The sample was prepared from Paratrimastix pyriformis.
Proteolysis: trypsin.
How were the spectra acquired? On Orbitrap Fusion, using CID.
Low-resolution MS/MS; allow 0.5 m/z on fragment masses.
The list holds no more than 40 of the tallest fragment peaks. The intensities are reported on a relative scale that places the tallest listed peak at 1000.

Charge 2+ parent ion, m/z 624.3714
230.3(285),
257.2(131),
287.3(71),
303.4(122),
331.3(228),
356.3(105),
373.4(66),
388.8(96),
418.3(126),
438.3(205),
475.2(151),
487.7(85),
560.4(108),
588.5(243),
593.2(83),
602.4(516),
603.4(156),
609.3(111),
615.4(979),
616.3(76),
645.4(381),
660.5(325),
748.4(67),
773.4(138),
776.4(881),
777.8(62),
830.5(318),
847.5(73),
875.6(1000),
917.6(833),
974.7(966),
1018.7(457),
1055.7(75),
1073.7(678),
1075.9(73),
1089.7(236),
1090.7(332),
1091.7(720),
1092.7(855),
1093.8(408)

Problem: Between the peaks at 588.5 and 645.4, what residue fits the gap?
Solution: Observed difference: 56.9. Matching residue: glycine (G). Residue mass: 57.0.

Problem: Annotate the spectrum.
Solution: y3 = 373.4; y6 = 660.5; y7 = 773.4; y8 = 830.5; y9 = 917.6; b1 = 331.3; b2 = 418.3; b3 = 475.2; b4 = 588.5; b5 = 645.4; b6 = 776.4; b7 = 875.6; b8 = 974.7; b9 = 1073.7; y2-NH3 = 257.2; y3-NH3 = 356.3; b9-H2O = 1055.7; a1 = 303.4; a4 = 560.4; a6 = 748.4; a7 = 847.5; parent-H2O 2+ = 615.4

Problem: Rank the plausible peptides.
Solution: (+229.16)-TSGLGMVVVR
Reliability: very strong

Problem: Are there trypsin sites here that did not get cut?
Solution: No.

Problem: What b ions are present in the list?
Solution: b1, b2, b3, b4, b5, b6, b7, b8 and b9.